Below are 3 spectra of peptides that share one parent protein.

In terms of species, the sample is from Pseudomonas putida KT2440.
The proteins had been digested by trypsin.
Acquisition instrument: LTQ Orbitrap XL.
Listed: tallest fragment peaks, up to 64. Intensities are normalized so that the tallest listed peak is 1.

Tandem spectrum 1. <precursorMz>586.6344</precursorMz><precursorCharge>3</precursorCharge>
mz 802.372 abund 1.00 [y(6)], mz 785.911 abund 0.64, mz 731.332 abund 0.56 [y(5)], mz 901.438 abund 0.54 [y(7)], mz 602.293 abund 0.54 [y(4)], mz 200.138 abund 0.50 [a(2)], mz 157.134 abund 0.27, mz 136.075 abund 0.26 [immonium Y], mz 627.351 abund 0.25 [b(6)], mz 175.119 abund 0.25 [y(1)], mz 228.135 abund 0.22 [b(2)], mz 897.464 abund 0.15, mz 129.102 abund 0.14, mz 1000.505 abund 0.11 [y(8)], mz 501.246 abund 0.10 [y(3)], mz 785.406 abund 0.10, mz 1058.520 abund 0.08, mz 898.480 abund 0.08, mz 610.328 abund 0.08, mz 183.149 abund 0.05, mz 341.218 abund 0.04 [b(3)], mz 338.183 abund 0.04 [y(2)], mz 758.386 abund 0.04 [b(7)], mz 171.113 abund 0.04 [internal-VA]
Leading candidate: NLLTQGMVVAETYYR (prob. 99%)

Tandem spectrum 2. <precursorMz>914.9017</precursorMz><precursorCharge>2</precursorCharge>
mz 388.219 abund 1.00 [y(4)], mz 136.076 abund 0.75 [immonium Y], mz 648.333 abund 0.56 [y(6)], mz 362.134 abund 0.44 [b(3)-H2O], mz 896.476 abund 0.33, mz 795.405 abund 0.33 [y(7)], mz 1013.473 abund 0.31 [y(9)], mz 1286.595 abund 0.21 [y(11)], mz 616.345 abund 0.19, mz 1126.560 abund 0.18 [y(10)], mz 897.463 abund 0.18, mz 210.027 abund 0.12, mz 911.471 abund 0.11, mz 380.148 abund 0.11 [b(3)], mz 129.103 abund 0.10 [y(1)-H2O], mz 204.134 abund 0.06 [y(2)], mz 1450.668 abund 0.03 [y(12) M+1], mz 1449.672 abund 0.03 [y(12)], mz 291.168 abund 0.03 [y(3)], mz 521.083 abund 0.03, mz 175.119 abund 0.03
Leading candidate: DTYYC(cam)LSMFPYPSGK (prob. 99%)

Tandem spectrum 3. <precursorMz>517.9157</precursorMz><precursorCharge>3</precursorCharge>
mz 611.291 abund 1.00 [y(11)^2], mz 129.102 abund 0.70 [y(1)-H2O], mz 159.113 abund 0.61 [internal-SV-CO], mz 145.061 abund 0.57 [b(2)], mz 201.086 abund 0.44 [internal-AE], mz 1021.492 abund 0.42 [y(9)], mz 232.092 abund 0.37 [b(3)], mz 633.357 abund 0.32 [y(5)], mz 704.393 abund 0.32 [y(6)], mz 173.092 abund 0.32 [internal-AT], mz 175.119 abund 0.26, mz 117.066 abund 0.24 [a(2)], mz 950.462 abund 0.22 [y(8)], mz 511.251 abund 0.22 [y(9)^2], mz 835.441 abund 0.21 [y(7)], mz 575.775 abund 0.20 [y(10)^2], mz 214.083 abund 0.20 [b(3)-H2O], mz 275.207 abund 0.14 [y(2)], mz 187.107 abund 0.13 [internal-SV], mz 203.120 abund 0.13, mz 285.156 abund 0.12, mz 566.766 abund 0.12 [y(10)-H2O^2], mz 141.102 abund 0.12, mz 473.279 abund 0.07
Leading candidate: SGSVAEADMATQEKK (prob. 99%)

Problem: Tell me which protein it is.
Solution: Leucine--tRNA ligase (leuS, Q88DN1).

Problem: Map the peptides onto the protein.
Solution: DTYYCLSMFPYPSGK (33-47), SGSVAEADMATQEKK (291-305), NLLTQGMVVAETYYR (569-583).

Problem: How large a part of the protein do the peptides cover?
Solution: 45 of 868 amino acid residues (5%).